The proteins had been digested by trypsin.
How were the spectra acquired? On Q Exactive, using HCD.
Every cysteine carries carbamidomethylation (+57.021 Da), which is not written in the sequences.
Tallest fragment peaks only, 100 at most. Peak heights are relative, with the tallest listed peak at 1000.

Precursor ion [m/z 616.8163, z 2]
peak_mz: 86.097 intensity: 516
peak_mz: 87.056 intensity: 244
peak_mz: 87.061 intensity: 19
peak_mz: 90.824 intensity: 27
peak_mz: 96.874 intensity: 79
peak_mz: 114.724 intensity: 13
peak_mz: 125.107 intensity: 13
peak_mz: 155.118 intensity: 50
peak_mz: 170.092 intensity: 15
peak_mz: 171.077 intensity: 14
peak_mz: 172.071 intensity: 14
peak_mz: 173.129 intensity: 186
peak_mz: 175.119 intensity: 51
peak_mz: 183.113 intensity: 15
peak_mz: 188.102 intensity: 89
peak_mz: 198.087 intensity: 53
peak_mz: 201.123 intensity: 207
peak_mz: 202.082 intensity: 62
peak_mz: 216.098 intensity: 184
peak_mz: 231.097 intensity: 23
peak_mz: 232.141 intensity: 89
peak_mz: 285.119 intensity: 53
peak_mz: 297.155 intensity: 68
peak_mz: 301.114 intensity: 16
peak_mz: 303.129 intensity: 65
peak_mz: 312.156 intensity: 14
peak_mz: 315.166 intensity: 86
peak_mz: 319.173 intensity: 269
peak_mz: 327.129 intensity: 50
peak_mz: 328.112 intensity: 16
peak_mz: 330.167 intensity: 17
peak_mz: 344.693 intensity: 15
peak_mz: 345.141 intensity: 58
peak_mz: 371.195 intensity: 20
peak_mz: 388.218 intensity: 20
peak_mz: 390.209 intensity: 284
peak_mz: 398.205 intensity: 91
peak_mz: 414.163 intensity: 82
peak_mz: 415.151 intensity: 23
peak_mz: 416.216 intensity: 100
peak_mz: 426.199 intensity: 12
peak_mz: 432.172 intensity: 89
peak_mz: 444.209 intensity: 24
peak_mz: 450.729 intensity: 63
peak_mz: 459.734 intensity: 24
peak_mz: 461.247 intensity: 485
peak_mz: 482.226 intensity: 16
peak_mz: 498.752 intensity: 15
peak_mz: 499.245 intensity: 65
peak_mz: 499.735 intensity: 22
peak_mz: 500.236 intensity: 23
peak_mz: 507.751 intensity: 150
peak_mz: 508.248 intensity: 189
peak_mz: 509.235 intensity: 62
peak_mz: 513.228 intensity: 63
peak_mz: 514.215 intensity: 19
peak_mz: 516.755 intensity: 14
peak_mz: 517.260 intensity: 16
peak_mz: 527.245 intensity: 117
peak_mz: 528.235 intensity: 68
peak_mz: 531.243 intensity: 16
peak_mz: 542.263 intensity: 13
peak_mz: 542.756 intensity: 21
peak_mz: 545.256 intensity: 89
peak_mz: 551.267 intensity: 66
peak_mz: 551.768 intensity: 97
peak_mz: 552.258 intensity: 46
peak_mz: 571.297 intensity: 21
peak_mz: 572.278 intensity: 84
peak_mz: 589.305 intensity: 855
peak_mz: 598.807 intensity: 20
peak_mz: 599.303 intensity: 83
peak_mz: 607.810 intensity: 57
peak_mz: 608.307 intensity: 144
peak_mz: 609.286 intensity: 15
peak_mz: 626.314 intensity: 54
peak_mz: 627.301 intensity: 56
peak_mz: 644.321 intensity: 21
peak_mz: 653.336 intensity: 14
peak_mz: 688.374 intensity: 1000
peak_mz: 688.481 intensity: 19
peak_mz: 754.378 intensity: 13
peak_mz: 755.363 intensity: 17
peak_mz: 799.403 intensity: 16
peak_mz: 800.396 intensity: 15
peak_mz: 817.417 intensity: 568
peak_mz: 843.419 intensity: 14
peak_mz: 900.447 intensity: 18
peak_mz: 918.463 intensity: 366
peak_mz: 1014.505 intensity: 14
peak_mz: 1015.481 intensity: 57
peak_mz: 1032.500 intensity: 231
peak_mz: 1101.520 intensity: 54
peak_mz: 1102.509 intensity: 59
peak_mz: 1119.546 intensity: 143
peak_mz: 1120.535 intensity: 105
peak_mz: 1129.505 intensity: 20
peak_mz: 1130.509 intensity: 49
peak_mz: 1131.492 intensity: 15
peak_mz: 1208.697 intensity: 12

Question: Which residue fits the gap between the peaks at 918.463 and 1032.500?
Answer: The residue mass of asparagine (N) is 114.043, which matches the gap of 114.037.

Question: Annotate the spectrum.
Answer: 86.097 (L/I immonium) | 87.056 (N immonium) | 173.129 (a(2)) | 175.119 (y(1)) | 183.113 (b(2)-H2O) | 188.102 (internal-NT-CO) | 198.087 (internal-NT-H2O) | 201.123 (b(2)) | 202.082 (internal-SN) | 216.098 (internal-NT) | 231.097 (internal-TE) | 232.141 (y(2)) | 285.119 (internal-SNT-H2O) | 297.155 (b(3)-H2O) | 303.129 (internal-SNT) | 312.156 (internal-TEV-H2O) | 315.166 (b(3)) | 319.173 (y(3)) | 327.129 (internal-NTE-H2O) | 330.167 (internal-TEV) | 344.693 (y(7)(2+)) | 345.141 (internal-NTE) | 388.218 (a(4)) | 390.209 (y(4)) | 398.205 (b(4)-H2O) | 416.216 (b(4)) | 432.172 (internal-SNTE) | 444.209 (internal-NTEV) | 450.729 (y(9)-H2O(2+)) | 459.734 (y(9)(2+)) | 461.247 (y(5)) | 507.751 (y(10)-H2O(2+)) | 508.248 (y(10)-NH3(2+)) | 516.755 (y(10)(2+)) | 517.260 (a(5)) | 527.245 (b(5)-H2O) | 528.235 (b(5)-NH3) | 545.256 (b(5)) | 551.267 (y(11)-H2O(2+)) | 571.297 (y(6)-H2O) | 572.278 (y(6)-NH3) | 589.305 (y(6)) | 607.810 (p-H2O(2+)) | 608.307 (p-NH3(2+)) | 626.314 (b(6)-H2O) | 627.301 (b(6)-NH3) | 644.321 (b(6)) | 688.374 (y(7)) | 754.378 (b(7)-H2O) | 755.363 (b(7)-NH3) | 799.403 (y(8)-H2O) | 800.396 (y(8)-NH3) | 817.417 (y(8)) | 843.419 (b(8)) | 900.447 (y(9)-H2O) | 918.463 (y(9)) | 1014.505 (y(10)-H2O) | 1015.481 (y(10)-NH3) | 1032.500 (y(10)) | 1101.520 (y(11)-H2O) | 1102.509 (y(11)-NH3) | 1119.546 (y(11))

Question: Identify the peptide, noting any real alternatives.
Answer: LSNTEVQAASGR
Match confidence: 0.99